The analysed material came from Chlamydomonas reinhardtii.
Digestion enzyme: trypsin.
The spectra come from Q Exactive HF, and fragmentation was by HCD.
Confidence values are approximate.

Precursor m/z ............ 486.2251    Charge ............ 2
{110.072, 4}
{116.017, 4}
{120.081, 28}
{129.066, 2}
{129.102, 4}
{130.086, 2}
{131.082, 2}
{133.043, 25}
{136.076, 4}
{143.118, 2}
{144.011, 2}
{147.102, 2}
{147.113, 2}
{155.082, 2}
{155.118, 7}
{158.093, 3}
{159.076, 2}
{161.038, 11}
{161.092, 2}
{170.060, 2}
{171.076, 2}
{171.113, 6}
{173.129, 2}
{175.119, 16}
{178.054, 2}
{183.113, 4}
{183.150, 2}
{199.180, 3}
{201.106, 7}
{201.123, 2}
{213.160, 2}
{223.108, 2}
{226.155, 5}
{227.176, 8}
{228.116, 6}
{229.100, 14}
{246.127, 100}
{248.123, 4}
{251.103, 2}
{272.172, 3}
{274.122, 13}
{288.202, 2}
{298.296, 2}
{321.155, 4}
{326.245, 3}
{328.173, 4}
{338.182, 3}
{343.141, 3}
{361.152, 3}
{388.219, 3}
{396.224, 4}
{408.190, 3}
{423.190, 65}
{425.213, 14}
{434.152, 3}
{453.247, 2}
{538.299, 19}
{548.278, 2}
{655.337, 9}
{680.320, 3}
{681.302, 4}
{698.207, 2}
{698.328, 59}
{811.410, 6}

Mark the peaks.
175.119: y1 +R, 338.182: y2 +Y, 425.213: y3 +S, 538.299: y4 +L, 698.328: y5 +C(cam), 811.410: y6 +I, 274.122: b2 +C(cam)I, 434.152: b3 +C(cam), 158.093: y1-NH3, 321.155: y2-NH3, 408.190: y3-NH3, 680.320: y5-H2O, 681.302: y5-NH3, 133.043: a1, 246.127: a2, 173.129: int. LS-CO, 183.113: int. LS-H2O, 201.123: int. LS, 223.108: int. SY-CO, 251.103: int. SY, 343.141: int. C(cam)LS-H2O, 361.152: int. C(cam)LS, 136.076: Imm-Y

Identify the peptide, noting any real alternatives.
C(cam)IC(cam)LSYR - 0.99

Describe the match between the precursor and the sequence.
Error -0.8 ppm vs. calculated m/z 486.2255.

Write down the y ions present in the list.
y1, y2, y3, y4, y5 and y6.